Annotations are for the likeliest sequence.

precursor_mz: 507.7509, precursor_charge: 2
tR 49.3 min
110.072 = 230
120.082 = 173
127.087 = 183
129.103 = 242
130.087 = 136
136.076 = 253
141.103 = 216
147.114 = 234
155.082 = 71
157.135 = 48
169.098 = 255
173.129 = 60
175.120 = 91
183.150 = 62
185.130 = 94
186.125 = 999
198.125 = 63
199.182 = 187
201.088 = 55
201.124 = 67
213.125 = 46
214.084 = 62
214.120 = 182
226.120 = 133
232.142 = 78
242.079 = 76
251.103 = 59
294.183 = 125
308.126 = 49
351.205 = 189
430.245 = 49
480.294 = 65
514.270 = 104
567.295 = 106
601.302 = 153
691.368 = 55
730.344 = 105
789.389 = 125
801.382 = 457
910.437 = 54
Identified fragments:
- 147.11: y1
- 294.18: y2
- 351.21: y3
- 514.27: y4
- 601.30: y5
- 730.34: y6
- 801.38: y7
- 214.12: b2
- 129.10: y1-18
- 130.09: y1-17
- 186.13: a2
- 201.09: internal AE
- 251.10: internal SY
- 308.13: internal SYG
- 120.08: immonium F
- 136.08: immonium Y
Top candidate: NVAESYGFK
Confidence in the match: high
Mods: none
Formula: C46H67N11O15
Calculated monoisotopic mass: 1013.4818 Da
Cleavages seen: 7 of 8
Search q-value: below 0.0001
Species: Candida albicans

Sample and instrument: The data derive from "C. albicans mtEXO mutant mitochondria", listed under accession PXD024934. Sample origin: Candida albicans. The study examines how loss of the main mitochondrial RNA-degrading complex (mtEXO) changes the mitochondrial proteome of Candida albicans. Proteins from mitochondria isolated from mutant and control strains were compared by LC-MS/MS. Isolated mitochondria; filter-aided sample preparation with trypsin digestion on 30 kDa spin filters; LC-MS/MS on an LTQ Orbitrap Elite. Sample conditions: material: isolated mitochondria; extract: FASP trypsin digest. Proteins were digested with trypsin. MS instrument: LTQ Orbitrap Elite | fragmentation: HCD.